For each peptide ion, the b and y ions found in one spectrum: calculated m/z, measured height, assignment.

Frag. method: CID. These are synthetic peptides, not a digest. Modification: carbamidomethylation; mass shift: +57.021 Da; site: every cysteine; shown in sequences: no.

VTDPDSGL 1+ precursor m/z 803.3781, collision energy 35
276.155 : 2 y3
316.150 : 2 b3
391.182 : 4 y4
413.203 : 2 b4
488.235 : 100 y5
528.230 : 12 b5
603.262 : 57 y6
615.262 : 40 b6
672.284 : 41 b7
704.310 : 4 y7

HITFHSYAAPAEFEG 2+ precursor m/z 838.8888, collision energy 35
251.150 : 1 b2
352.150 : 3 y3
481.193 : 2 y4
514.751 : 3 b9^2
563.277 : 3 b10^2
589.759 : 1 y11^2
598.796 : 4 b11^2
636.325 : 4 b5
649.283 : 68 y6
663.293 : 34 y12^2
720.320 : 18 y7
723.357 : 7 b6
736.852 : 42 b13^2
770.359 : 1 y14^2
791.357 : 5 y8
801.373 : 81 b14^2
886.421 : 8 b7
954.420 : 3 y9
957.458 : 24 b8
1028.495 : 100 b9
1041.452 : 3 y10
1125.548 : 2 b10
1178.511 : 2 y11
1196.585 : 7 b11
1325.580 : 12 y12
1426.627 : 7 y13

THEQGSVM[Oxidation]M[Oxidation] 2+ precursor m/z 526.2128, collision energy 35
166.053 : 44 y1
239.114 : 7 b2
277.122 : 2 b5^2
313.089 : 100 y2
368.156 : 7 b3
412.157 : 29 y3
443.690 : 24 b8^2
475.689 : 5 y8^2
496.215 : 41 b4
499.189 : 37 y4
553.237 : 12 b5
556.211 : 10 y5
640.269 : 24 b6
684.269 : 10 y6
739.337 : 66 b7
813.312 : 12 y7
886.372 : 93 b8

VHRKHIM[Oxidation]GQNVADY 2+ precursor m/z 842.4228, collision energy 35
393.236 : 3 b3
521.331 : 12 b4
552.298 : 1 b9^2
609.320 : 5 b10^2
658.390 : 12 b5
694.372 : 16 b12^2
724.359 : 5 y12^2
751.886 : 100 b13^2
766.337 : 1 y7
771.474 : 9 b6
792.889 : 2 y13^2
913.372 : 2 y8
918.509 : 5 b7
1026.456 : 2 y9
1103.589 : 2 b9
1163.515 : 6 y10
1291.610 : 2 y11

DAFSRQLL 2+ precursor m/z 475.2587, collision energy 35
187.071 : 13 b2
245.186 : 12 y2
289.140 : 12 b5^2
334.140 : 17 b3
353.169 : 5 b6^2
373.245 : 9 y3
382.227 : 92 y6^2
409.711 : 100 b7^2
417.745 : 3 y7^2
421.172 : 5 b4
529.346 : 9 y4
577.273 : 7 b5
616.378 : 51 y5
705.331 : 24 b6
763.446 : 29 y6
818.416 : 48 b7

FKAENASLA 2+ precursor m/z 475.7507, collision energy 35
203.139 : 31 y2
276.171 : 42 b2
290.171 : 16 y3
347.208 : 7 b3
361.208 : 16 y4
374.685 : 13 b7^2
402.217 : 15 y8^2
431.227 : 100 b8^2
590.293 : 20 b5
604.294 : 4 y6
661.330 : 38 b6
675.331 : 36 y7
748.362 : 71 b7
803.426 : 5 y8
861.446 : 53 b8

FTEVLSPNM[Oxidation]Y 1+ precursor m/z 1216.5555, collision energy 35
443.159 : 5 y3
477.234 : 2 b4
540.212 : 100 y4
627.244 : 76 y5
677.350 : 4 b6
740.328 : 19 y6
839.397 : 9 y7
888.446 : 2 b8
968.439 : 4 y8
1035.482 : 18 b9

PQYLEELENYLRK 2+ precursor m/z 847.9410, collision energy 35
303.214 : 11 y2
389.182 : 52 b3
416.298 : 10 y3
468.269 : 1 y7^2
502.266 : 25 b4
532.790 : 2 y8^2
579.361 : 22 y4
597.312 : 3 y9^2
631.309 : 33 b5
653.854 : 4 y10^2
693.404 : 83 y5
735.385 : 74 y11^2
760.351 : 34 b6
774.888 : 67 b12^2
799.415 : 39 y12^2
822.447 : 79 y6
873.435 : 21 b7
935.531 : 73 y7
1002.478 : 28 b8
1064.573 : 86 y8
1116.521 : 10 b9
1193.616 : 100 y9
1279.584 : 10 b10
1306.700 : 60 y10
1392.668 : 7 b11
1469.763 : 90 y11
1548.769 : 5 b12
1597.822 : 3 y12

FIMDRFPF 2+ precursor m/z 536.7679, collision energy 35
261.160 : 32 b2
263.139 : 17 y2
392.200 : 5 b3
405.702 : 2 b6^2
406.692 : 5 y6^2
410.207 : 4 y3
454.228 : 15 b7^2
463.234 : 3 y7^2
507.227 : 2 b4
566.309 : 4 y4
663.328 : 3 b5
681.336 : 16 y5
810.397 : 26 b6
812.376 : 100 y6
925.460 : 2 y7